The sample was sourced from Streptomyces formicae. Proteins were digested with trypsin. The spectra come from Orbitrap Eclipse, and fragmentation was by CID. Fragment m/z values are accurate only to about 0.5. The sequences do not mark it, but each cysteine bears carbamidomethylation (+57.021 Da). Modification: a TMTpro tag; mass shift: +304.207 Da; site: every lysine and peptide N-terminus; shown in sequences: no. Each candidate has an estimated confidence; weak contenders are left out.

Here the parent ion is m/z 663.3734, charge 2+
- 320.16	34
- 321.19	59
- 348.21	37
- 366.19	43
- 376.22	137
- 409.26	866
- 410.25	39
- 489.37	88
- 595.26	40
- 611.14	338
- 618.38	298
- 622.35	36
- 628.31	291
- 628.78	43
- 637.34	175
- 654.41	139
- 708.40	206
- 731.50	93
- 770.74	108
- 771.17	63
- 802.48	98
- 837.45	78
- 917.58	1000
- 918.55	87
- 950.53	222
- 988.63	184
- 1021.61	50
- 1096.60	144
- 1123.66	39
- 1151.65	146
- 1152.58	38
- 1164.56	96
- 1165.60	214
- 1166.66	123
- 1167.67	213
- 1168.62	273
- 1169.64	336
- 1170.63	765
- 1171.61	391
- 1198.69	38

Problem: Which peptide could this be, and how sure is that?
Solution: {"ALELADAYR": "high, 99%"}

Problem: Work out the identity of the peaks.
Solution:
409.26: y3
595.26: y5
708.40: y6
837.45: y7
950.53: y8
376.22: b1
489.37: b2
618.38: b3
731.50: b4
802.48: b5
917.58: b6
988.63: b7
1151.65: b8
320.16: y2-H2O
321.19: y2-NH3
348.21: a1
1123.66: a8
654.41: precursor-H2O++
918.55: b6 M+1
1152.58: b8 M+1

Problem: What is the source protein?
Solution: UDP-glucose 4-epimerase (KY5_0153c, A0A291Q0G1), residues 297 to 305.